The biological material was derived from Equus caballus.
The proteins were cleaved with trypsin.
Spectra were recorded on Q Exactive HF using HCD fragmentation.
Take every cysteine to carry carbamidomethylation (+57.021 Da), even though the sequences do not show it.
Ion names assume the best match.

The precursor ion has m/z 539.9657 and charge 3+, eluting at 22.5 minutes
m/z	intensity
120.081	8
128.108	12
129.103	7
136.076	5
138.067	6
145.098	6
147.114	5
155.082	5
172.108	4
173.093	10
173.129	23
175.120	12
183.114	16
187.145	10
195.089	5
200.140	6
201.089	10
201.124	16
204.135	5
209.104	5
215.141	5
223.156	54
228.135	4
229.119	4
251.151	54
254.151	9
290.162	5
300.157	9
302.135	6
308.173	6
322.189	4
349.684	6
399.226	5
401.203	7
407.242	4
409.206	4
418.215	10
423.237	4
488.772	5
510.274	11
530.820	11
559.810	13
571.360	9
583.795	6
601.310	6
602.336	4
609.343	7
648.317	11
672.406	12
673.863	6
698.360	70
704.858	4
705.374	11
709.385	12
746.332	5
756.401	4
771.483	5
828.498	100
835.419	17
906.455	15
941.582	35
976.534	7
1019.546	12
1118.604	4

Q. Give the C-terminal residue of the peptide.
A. Arginine [R].

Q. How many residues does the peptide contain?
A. Residue count: 17.

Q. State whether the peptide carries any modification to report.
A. No reportable modification.

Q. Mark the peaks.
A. 175.120 = y1+ +R, 172.108 = y3++ +AP, 601.310 = y7+, 698.360 = y8+ +P, 349.684 = y8++, 835.419 = y9+ +H, 418.215 = y9++, 906.455 = y10+ +A, 1019.546 = y11+ +L, 510.274 = y11++, 1118.604 = y12+ +V, 559.810 = y12++, 609.343 = y13++ +V, 709.385 = y15++ +AE, 201.124 = b2+ +VT, 401.203 = b4+ +AE, 673.863 = b15++, 409.206 = y9-H2O++, 183.114 = b2-H2O+, 254.151 = b3-H2O+, 173.129 = a2+, 300.157 = internal AEV, 302.135 = internal TAE, 322.189 = internal LAH, 399.226 = internal AEVV

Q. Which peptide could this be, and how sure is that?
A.
#1 VTAEVVLAHPGGGSAPR, 0.99

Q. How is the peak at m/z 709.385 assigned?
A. For m/z 709.385, the assignment is y15++: the last 15 residues (AEVVLAHPGGGSAPR), charge 2+.

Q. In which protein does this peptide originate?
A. Dolichyl-diphosphooligosaccharide--protein glycosyltransferase subunit 1 (RPN1, A0A3Q2HGV6), residues 51 to 67.